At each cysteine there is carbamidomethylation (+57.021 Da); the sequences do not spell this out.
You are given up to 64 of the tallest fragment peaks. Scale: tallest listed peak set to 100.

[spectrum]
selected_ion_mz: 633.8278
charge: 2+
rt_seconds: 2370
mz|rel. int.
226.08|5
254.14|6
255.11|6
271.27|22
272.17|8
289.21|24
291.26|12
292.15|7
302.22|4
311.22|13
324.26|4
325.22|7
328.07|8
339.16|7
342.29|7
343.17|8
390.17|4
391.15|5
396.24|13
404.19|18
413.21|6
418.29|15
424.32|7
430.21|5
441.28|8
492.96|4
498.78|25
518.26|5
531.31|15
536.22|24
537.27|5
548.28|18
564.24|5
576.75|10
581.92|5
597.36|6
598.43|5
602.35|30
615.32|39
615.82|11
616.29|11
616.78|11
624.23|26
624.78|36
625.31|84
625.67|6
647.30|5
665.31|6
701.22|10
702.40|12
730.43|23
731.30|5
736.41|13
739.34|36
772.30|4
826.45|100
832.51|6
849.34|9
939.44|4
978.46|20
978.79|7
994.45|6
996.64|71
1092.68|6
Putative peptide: NGVGISHALENR
Est. probability: 99%
PTMs: none
Molecular formula: C52H87N19O18
Calculated monoisotopic mass: 1265.6476 Da
Intensity explained: 60%
Bond coverage: 11 of 11
Protein: argininosuccinate synthase (AB1Y20_014531, A0AB34IC99)
Position in protein: 261-272
Taxon: Prymnesium parvum
Order not shown by the fragments: none
Assigned peaks: b3-NH3 = 254.14 | b3 or y2-H2O = 271.27 | y2 = 289.21 | b4-NH3 = 311.22 | b4 = 328.07 | a5 = 413.21 | y3 = 418.29 | b5-NH3 = 424.32 | b5 = 441.28 | y9(2+) = 498.78 | y4 = 531.31 | y10(2+) = 548.28 | y11(2+) = 576.75 | y5 = 602.35 | precursor-H2O(2+) = 625.31 | b7-H2O = 647.30 | b7 = 665.31 | b8 = 736.41 | y6 = 739.34 | y7 = 826.45 | b9-NH3 = 832.51 | b9 = 849.34 | y8 = 939.44 | b10 = 978.46 | y9 = 996.64 | b11 = 1092.68

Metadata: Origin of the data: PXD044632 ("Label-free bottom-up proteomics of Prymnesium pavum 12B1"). The sample was obtained from Prymnesium parvum. Recorded for this sample: strain: 12B1; material: lyophilized cell pellet; extract: tryptic peptides (urea/SDS lysate). Cleavage enzyme: trypsin. Fragment spectra were generated by CID and measured on Orbitrap Fusion. Fragment m/z values are accurate only to about 0.5.